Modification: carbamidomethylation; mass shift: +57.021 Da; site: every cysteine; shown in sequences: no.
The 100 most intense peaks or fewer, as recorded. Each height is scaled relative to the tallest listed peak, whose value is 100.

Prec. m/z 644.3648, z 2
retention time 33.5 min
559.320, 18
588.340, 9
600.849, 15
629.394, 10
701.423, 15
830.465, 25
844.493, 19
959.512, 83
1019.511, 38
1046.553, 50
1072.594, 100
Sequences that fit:
#1 SKLEELEQLAK | 0.99
Mods: none
Monoisotopic mass: 1286.7082 Da
Bond coverage: 6 of 10
Observed mass: 1286.715 Da
Order not shown by the fragments: E7-K11
Fragment assignments:
588.340  y5
600.849  y10^2
701.423  y6
830.465  y7
959.512  y8
1072.594  y9

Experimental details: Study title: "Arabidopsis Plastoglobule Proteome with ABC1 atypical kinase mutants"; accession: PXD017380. The sample is from Arabidopsis thaliana. Recorded for this sample: strain: Col-0; time: 2.5 weeks growth; medium: soil, 16 hour photoperiod. The proteins underwent trypsin digestion. Instrument = Q Exactive.